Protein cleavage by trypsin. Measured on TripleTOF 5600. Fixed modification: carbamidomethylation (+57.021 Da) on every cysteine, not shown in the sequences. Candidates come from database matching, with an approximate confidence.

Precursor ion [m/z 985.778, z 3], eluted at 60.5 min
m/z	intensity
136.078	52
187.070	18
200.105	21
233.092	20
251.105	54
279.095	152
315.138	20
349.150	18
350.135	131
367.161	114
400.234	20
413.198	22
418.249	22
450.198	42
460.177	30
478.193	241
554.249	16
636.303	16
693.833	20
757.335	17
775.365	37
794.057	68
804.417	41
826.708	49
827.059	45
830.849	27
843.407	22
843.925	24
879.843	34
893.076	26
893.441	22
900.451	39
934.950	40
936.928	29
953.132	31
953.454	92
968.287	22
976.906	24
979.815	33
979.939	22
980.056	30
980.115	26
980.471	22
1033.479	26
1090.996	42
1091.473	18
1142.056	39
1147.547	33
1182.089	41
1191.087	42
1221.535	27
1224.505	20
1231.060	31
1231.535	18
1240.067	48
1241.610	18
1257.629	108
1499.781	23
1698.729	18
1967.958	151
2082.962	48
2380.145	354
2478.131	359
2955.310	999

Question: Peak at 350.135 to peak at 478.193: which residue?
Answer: That is a gap of 128.058, so it matches glutamine (Q) (residue mass 128.059).

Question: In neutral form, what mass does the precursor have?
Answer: It comes to 2954.312 Da, via (m/z − 1.00728) × 3.

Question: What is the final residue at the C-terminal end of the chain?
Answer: Arginine, R.

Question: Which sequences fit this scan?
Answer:
  YDAQPSLDVS[Phospho]NGEIEPAERPAWSSTR: 99%

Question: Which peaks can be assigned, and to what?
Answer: Imm-Y at 136.078; int DA at 187.070; int AQ at 200.105; a2 at 251.105; b2 at 279.095; b3 at 350.135; a4 at 450.198; b4-H2O at 460.177; b4 at 478.193; y5 at 636.303; y12(2+) at 693.833; b7 at 775.365; y15(2+) at 843.407; y24(3+) at 893.076; y16(2+) at 900.451; y17-H3PO4(2+) at 934.950; parent-H3PO4(3+) at 953.132; parent-NH3(3+) at 980.115; y18(2+) at 1033.479; y19(2+) at 1090.996; y21-H3PO4(2+) at 1142.056; y20(2+) at 1147.547; y22-NH3(2+) at 1231.060; y11 at 1257.629; y13 at 1499.781; y18-H3PO4 at 1967.958; y19-H3PO4 at 2082.962; y22-H3PO4 at 2380.145; y22 at 2478.131; parent at 2955.310